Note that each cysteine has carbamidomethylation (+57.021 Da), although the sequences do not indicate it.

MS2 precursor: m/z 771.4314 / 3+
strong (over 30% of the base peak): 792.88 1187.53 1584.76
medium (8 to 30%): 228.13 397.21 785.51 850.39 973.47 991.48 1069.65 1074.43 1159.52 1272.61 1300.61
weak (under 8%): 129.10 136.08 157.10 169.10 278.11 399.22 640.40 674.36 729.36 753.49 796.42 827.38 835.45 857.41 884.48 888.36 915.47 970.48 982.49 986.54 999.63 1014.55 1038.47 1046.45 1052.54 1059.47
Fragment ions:
* 888.36 = b8
* 1074.43 = b9 +W
* 1187.53 = b10 +I
* 1300.61 = b11 +I
* 857.41 = b15++
* 970.48 = b17++ +II
* 129.10 = y1-H2O
* 1159.52 = a10
* 1272.61 = a11
Proposed peptide: EASREEEGWIIKDGIIIIIK
Assignment confidence: 90%
Also possible: none
Mods: none
Molecular formula: C105H174N26O32
Error: -2.8 ppm
Explained intensity: 27%
Bond coverage: 6 of 19
Order not shown by the fragments: E1-G8, K12-I15, I18-K20

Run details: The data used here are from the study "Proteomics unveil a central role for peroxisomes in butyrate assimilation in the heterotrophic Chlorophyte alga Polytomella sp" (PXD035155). The sample was obtained from Polytomella sp. SAG 198.80. Recorded for this sample: strain: SAG 198.80; material: cells; medium: HBP medium with butyrate (1 gC/L); time: exponential growth phase. The sample was digested using trypsin. Spectra were acquired on Q Exactive HF.